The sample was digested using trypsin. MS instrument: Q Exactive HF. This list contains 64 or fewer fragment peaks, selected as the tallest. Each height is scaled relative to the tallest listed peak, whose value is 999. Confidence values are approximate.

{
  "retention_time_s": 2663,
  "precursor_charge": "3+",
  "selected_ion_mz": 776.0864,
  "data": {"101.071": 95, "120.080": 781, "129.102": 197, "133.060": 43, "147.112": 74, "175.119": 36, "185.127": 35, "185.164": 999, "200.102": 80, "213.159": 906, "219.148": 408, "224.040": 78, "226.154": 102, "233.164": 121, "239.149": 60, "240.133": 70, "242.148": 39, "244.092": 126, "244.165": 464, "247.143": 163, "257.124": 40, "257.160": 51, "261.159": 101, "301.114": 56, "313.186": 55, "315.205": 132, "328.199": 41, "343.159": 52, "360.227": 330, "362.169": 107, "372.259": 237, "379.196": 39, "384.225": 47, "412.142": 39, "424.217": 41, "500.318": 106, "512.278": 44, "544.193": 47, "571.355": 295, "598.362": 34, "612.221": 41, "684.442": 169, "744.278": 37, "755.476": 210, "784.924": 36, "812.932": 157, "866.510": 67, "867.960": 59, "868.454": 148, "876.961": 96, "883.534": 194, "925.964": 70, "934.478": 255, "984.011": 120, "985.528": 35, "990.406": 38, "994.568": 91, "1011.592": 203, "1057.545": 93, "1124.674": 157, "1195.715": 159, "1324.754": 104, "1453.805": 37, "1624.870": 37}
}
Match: VLFVDQGNEEALQQALAQKPK
Posterior probability: 99%
Molecular formula: C103H168N28O33
Calculated mass: 2325.2329 Da
Mass error: +1.9 ppm
Intensity explained: 91%
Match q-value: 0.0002
Neutral mass: 2325.237 Da
Order taken from the database: V1-L2, G7-N8
Peak assignments: a2+ = 185.164; b2+ = 213.159; immonium F = 120.080; y2+ = 244.165; int(FV-CO) = 219.148; b3+ = 360.227; y5+ = 571.355; y17++ = 934.478; y3+ = 372.259; y7+ = 755.476; y9+ = 1011.592; y1-H2O+ = 129.102; y8+ = 883.534; y6+ = 684.442; int(FV) = 247.143; y11+ = 1195.715; y15++ = 812.932; y10+ = 1124.674; y16-NH3++ = 868.454; int(DQ) = 244.092; int(LF-CO) = 233.164; y18++ = 984.011; int(FVD) = 362.169; y4+ = 500.318; y12+ = 1324.754; y2-H2O+ = 226.154; int(LF) = 261.159; y16++ = 876.961; immonium Q = 101.071; y19++ = 1057.545; y9-NH3+ = 994.568; int(QA) = 200.102; y1+ = 147.112; y17-NH3++ = 925.964; y8-NH3+ = 866.510; y16-H2O++ = 867.960; int(DQG) = 301.114; int(ALQ) = 313.186; int(VDQ) = 343.159; int(QK) = 257.160; int(QALA) = 384.225; int(AQK) = 328.199; int(QQ) = 257.124; y4-NH3++ = 242.148; y13+ = 1453.805; y15+ = 1624.870; int(AL) = 185.127; y11++ = 598.362